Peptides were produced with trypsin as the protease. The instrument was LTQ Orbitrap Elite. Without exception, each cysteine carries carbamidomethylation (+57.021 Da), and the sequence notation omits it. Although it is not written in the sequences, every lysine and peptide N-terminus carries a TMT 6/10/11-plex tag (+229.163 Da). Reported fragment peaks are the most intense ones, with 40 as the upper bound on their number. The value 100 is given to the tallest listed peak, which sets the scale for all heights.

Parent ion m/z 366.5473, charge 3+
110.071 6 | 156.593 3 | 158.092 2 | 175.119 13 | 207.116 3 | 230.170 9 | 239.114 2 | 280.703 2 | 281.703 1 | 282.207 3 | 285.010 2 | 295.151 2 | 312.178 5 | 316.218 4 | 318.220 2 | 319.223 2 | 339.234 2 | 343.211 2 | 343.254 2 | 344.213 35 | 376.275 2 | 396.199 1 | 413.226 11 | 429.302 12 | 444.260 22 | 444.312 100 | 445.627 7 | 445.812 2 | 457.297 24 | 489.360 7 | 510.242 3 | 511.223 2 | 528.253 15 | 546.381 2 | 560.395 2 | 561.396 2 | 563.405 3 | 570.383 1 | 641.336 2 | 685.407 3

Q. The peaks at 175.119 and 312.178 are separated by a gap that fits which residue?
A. The gap amounts to 137.059; the matching residue is histidine (H) at residue mass 137.059.

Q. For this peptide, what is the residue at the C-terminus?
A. R, arginine.

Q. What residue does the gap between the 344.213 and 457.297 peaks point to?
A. A difference of 113.084 is observed; it matches leucine or isoleucine (L/I), residue mass 113.084.

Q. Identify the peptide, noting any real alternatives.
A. NLLDTHR
Match probability: 0.99

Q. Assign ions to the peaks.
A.
mz,ion
175.119,y1
312.178,y2
156.593,y2++
413.226,y3
207.116,y3++
528.253,y4
641.336,y5
344.213,b1
457.297,b2
570.383,b3
685.407,b4
158.092,y1-NH3
295.151,y2-NH3
396.199,y3-NH3
510.242,y4-H2O
511.223,y4-NH3
316.218,a1
429.302,a2
239.114,internal-TH
110.071,immonium H
230.170,tag ion

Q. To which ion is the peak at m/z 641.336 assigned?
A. The ion y5 accounts for m/z 641.336: the last 5 residues (LDTHR), charge 1+.

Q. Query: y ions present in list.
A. y1, y2, y3, y4 and y5.

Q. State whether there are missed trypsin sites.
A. Zero.

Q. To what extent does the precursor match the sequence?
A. Calculated m/z 366.5470 implies an error of +0.8 ppm.